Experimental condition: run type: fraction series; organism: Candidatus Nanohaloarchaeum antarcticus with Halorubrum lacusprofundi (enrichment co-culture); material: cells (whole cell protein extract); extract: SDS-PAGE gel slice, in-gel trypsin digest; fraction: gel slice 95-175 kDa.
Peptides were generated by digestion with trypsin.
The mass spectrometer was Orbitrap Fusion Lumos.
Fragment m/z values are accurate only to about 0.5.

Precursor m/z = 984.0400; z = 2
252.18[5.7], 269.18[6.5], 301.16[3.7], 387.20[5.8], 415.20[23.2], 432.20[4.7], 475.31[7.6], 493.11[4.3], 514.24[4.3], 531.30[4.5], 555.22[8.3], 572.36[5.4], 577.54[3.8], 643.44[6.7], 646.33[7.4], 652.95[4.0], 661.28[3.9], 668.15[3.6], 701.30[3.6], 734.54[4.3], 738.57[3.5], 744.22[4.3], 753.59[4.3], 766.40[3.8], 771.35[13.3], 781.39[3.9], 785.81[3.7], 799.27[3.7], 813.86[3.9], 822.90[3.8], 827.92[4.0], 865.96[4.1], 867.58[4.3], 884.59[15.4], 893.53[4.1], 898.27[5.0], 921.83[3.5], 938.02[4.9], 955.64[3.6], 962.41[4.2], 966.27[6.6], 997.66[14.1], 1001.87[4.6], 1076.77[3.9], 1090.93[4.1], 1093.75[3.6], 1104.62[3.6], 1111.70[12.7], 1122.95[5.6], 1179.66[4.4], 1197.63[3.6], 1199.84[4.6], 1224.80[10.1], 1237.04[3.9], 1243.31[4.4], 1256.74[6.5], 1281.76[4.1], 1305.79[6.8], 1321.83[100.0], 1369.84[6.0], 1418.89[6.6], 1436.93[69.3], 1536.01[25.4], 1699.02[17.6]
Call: [Carbamidomethyl]-NPYVDPLNLLQANLLGR
Confidence: 0.70
Measured neutral mass: 1966.065 Da
Annotated peaks: 1321.83: y12; 1436.93: y13; 1536.01: y14; 415.20: b3-NH3; 1699.02: y15; 884.59: y8; 997.66: y9; 771.35: y7; 1111.70: y10; 1224.80: y11; 555.22: y5-NH3; 646.33: b5; 643.44: y6; 1418.89: y13-H2O; 269.18: b2; 252.18: b2-NH3; 572.36: y5; 432.20: b3; 531.30: b4; 1179.66: b10-NH3; 514.24: b4-NH3; 867.58: y8-NH3; 1093.75: y10-H2O